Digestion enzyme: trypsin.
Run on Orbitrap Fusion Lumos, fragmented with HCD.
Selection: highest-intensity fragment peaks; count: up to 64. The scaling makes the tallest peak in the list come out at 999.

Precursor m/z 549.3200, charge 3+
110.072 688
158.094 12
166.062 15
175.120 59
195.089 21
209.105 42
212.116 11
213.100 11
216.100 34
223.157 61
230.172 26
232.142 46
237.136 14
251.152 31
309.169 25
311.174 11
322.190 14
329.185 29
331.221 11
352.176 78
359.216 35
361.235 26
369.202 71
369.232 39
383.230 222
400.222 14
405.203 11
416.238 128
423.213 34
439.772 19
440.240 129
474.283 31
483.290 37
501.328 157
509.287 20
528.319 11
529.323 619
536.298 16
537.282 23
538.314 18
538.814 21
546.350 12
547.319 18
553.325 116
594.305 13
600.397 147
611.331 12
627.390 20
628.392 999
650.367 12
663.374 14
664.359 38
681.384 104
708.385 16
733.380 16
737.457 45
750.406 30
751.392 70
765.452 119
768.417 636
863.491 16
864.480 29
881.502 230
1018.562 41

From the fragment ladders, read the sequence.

The precursor at m/z 549.3200 with charge 3+ has a neutral mass of 1644.938 Da.

Reading the y ions from the C-terminus, with water plus a proton (19.018) as the start:
y1 175.120: +156.102 = R
y2 232.142: +57.022 = G
y3 369.202: +137.060 = H
y4 440.240: +71.038 = A
y5 553.325: +113.085 = L/I
y6 681.384: +128.059 = Q
y7 768.417: +87.033 = S
y8 881.502: +113.085 = L/I
y9 1018.562: +137.060 = H
Interval from the last y ion to the full peptide (MH+): 627.38 = an unresolved gap

The b series goes from the N-terminus, and its starting value is a proton (1.007):
b1 359.216: +358.209 = E with the terminal +229.16
b2 416.238: +57.022 = G
b3 529.323: +113.085 = L/I
b4 628.392: +99.069 = V
b5 765.452: +137.060 = H

Match = (+229.16)-EGLVHISQLAHGR, mass (calc.) = 1644.926 Da. Telling L from I takes more than these masses.

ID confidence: 99%
Peaks accounted for: 110.072 [imm(H)], 158.094 [y1-NH3], 175.120 [y1], 195.089 [int HG], 209.105 [int AH], 216.100 [int SQ], 223.157 [int HI-CO], 230.172 [tag ion], 232.142 [y2], 237.136 [int VH], 251.152 [int HI], 311.174 [int ISQ-H2O], 322.190 [int LAH], 329.185 [int ISQ], 331.221 [a1], 352.176 [y3-NH3], 359.216 [b1], 369.202 [y3], 383.230 [b5++], 400.222 [int SQLA], 416.238 [b2], 423.213 [y4-NH3], 439.772 [b6++], 440.240 [y4], 474.283 [b7-H2O++], 483.290 [b7++], 501.328 [a3], 529.323 [b3], 536.298 [y5-NH3], 538.314 [b8-H2O++], 538.814 [b8-H2O++ isotope], 547.319 [b8++], 553.325 [y5], 600.397 [a4], 628.392 [b4], 664.359 [y6-NH3], 681.384 [y6], 737.457 [a5], 750.406 [y7-H2O], 751.392 [y7-NH3], 765.452 [b5], 768.417 [y7], 863.491 [y8-H2O], 864.480 [y8-NH3], 881.502 [y8], 1018.562 [y9]